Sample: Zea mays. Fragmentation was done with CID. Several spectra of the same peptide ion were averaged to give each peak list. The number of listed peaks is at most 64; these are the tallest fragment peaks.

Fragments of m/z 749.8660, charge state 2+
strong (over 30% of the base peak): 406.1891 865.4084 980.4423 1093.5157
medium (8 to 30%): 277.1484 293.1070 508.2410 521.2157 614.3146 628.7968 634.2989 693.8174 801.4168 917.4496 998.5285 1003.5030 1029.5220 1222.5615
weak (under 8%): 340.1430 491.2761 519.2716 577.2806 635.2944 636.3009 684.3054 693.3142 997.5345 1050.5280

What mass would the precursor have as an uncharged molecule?
The m/z less the proton mass (1.00728), all multiplied by 2, is 1497.717 Da.

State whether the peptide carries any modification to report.
Reportable modification: yes; oxidation on M7.

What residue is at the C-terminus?
R, arginine.

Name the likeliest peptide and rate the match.
IYEIDPM(+15.99)LEGFR, 0.99

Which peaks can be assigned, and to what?
277.1484 → b2
293.1070 → internal-YE
406.1891 → b3
491.2761 → a4
508.2410 → y4
519.2716 → b4
521.2157 → internal-YEID
634.2989 → b5
635.2944 → b5 M+1
684.3054 → y11-18^2
693.3142 → y11^2
801.4168 → y7-64
865.4084 → y7
980.4423 → y8
1029.5220 → y9-64
1093.5157 → y9
1222.5615 → y10

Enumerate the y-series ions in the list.
y4, y7, y8, y9, y10 and y11.

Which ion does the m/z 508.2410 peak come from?
Ion: y4. m/z: 508.2410. Corresponds to the last 4 residues (EGFR), charge 1+.

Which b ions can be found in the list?
b2, b3, b4 and b5.